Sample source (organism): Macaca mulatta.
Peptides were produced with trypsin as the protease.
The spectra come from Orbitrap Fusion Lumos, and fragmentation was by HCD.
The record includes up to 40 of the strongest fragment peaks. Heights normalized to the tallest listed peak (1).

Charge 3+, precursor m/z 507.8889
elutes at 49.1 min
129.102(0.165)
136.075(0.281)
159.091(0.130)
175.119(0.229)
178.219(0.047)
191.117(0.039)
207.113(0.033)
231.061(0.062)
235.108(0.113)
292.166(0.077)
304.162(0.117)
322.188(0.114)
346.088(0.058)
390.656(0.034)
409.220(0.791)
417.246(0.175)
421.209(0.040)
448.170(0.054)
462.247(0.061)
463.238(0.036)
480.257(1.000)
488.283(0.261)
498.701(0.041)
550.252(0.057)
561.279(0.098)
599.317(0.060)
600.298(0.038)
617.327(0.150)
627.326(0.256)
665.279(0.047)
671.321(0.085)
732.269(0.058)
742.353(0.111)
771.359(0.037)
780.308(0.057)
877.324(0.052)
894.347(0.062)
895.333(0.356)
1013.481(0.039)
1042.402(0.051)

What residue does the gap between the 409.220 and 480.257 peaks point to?
Gap of 71.037 observed, consistent with residue mass 71.037 for alanine (A).

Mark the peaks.
175.119 [y1], 322.188 [y2], 409.220 [y3], 480.257 [y4], 627.326 [y5], 742.353 [y6], 292.166 [b2], 421.209 [b3], 550.252 [b4], 665.279 [b5], 780.308 [b6], 390.656 [b6²⁺], 895.333 [b7], 448.170 [b7²⁺], 1042.402 [b8], 462.247 [y4-H2O], 877.324 [b7-H2O], 207.113 [internal SF-CO], 231.061 [internal N[Deamidated]D], 235.108 [internal SF], 346.088 [internal N[Deamidated]DD], 136.075 [immonium Y]

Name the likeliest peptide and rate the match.
YKEEN[Deamidated]DDFASFR
Reliability: 0.95
Other possibilities: -

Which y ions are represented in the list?
y1, y2, y3, y4, y5 and y6.

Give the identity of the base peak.
mz=480.257; ion=y4; description=the last 4 residues (ASFR), charge 1+